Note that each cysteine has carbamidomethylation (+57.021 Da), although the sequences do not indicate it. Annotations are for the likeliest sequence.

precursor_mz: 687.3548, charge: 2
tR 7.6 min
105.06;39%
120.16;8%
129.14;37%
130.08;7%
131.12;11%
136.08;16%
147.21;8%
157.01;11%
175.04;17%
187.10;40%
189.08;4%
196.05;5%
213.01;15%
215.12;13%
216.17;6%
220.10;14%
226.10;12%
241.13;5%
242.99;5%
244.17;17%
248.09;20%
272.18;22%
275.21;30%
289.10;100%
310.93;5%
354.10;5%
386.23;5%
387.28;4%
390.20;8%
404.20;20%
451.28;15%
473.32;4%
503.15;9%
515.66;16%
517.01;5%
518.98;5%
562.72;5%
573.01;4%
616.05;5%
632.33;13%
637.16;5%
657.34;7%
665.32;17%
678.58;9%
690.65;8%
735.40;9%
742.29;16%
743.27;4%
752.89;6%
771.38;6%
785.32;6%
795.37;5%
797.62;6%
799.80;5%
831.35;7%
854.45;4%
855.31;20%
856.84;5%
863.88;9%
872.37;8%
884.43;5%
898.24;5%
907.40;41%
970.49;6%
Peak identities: 289.10 -> y2, 187.10 -> a2, 272.18 -> y2-NH3, 404.20 -> y3, 855.31 -> b7, 175.04 -> y1, 515.66 -> y8++, 742.29 -> b6, 451.28 -> y7++, 632.33 -> y5, 215.12 -> b2, 157.01 -> y1-H2O, 678.58 -> precursor-H2O++, 771.38 -> y6-NH3, 970.49 -> b8, 884.43 -> y7-NH3, 518.98 -> y4, 743.27 -> b6 isotope, 473.32 -> b4
Possible sequences:
* TIEELRLDDNR - 0.50
* TLEELRLDDNR - 0.50
The sequence fits with Ile and with Leu.
Measured neutral mass: 1372.695 Da

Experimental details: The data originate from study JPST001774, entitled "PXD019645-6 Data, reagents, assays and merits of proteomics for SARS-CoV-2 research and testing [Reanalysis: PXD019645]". Cell line lysates digested to peptides, analysed on an Orbitrap Fusion Lumos; includes stable isotope labelled and PRM assays; these runs are reprocessed search results. Digest: trypsin. Note that the instrument was Orbitrap Fusion Lumos. MS2 resolution: low (0.5 m/z tolerance).